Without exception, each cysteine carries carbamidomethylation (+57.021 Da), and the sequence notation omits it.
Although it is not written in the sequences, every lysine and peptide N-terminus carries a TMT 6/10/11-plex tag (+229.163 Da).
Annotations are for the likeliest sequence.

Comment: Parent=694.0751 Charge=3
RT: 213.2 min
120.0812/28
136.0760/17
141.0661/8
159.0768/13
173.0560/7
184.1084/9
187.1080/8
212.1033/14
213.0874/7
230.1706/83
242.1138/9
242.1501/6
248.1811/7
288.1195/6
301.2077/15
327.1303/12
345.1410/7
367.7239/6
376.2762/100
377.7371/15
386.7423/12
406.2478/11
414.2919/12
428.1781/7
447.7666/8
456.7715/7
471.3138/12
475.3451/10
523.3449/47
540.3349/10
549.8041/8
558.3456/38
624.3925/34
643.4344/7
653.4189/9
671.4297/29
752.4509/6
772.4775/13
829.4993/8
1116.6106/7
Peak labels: y1 = 376.2762; y2 = 523.3449; y3 = 624.3925; y4 = 752.4509; b1 = 301.2077; b2 = 414.2919; b3 = 471.3138; b4 = 558.3456; b5 = 671.4297; b6 = 772.4775; b7 = 829.4993; b10 = 1116.6106; y4-18^2 = 367.7239; b4-18 = 540.3349; b5-18 = 653.4189; a5 = 643.4344; int. TG-18 = 141.0661; int. TG = 159.0768; int. LQ = 242.1501; int. TAD = 288.1195; int. GTAD = 345.1410; imm F = 120.0812; whole tag = 230.1706
Best candidate: ALGSLTGTADVLQTFK (99%)
Modified residues: only the fixed ones
Molecular formula: C88[13C]8H160N20[15N]2O28
Calculated mass: 2079.1982 Da
Bond coverage: 12 of 15
Stretches of unproven order: T8-D10, V11-L12

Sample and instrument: Origin (species): Emiliania huxleyi. Protease for the digest: trypsin. Spectra were recorded on Q Exactive HF using HCD fragmentation.